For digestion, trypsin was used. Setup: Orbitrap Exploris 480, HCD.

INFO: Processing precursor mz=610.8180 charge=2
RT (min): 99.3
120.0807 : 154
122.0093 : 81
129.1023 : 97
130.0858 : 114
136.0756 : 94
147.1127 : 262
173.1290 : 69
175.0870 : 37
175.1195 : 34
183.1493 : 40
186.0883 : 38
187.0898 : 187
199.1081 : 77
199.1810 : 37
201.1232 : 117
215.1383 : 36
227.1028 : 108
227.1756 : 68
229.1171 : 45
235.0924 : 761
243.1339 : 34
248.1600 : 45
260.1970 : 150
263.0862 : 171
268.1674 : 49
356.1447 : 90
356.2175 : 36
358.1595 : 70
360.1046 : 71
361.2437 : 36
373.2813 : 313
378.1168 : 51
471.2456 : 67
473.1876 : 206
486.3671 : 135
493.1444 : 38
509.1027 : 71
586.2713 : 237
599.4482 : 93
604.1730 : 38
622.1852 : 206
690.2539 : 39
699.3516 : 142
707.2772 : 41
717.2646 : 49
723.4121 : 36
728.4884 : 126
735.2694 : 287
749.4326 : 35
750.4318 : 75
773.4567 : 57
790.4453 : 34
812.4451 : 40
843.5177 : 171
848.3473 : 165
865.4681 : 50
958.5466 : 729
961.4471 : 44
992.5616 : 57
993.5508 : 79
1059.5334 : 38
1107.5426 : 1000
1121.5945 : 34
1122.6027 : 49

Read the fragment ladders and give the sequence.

Neutral mass 1219.621 Da (precursor m/z 610.8180, 2+).

The y series is read from the C-terminus and starts from water plus a proton (19.018):
y1 147.1127: +128.0949 = K
y2 260.1970: +113.0843 = L/I
y3 373.2813: +113.0843 = L/I
y4 486.3671: +113.0858 = L/I
y5 599.4482: +113.0811 = L/I
y6 728.4884: +129.0402 = E
y7 843.5177: +115.0293 = D
y8 958.5466: +115.0289 = D
y9 1107.5426: +148.9960 = C(+45.99)
Last y ion to whole peptide (MH+): 113.09 = L/I

b ladder as read from the N-terminus, with a proton (1.007) as the base:
b2 263.0862: +262.0789 = a gap that fits C(+45.99) + L/I, or D + F, or D + M(+15.99), or M + M (order open)
b3 378.1168: +115.0306 = D
b4 493.1444: +115.0276 = D
b5 622.1852: +129.0408 = E
b6 735.2694: +113.0842 = L/I
b7 848.3473: +113.0779 = L/I
b8 961.4471: +113.0998 = L/I
MH+ minus water minus the last b ion: 241.17 = a gap that fits K + L/I (order open)

The sequence assigned to this spectrum is IC[+45.9877]DDELILIK, and its computed mass is 1219.619 Da. Note that the steps do not separate L from I.

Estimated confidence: 99%
Matched peaks:
y9: 1107.54
a2: 235.09
y8: 958.55
y3: 373.28
b6: 735.27
y1: 147.11
internal-DDEL: 473.19
b5: 622.19
y7: 843.52
b2: 263.09
b7: 848.35
y2: 260.20
y4: 486.37
y6: 728.49
y1-NH3: 130.09
y1-H2O: 129.10
y5: 599.45
b3-H2O: 360.10
internal-C[+45.9877]DDE: 509.10
internal-DEL: 358.16
internal-LI: 227.18
internal-DELI: 471.25
b3: 378.12
b6-H2O: 717.26
b8: 961.45
a6: 707.28
b5-H2O: 604.17
b4: 493.14
internal-LI-CO: 199.18
internal-EL-CO: 215.14
internal-ELI: 356.22
internal-EL: 243.13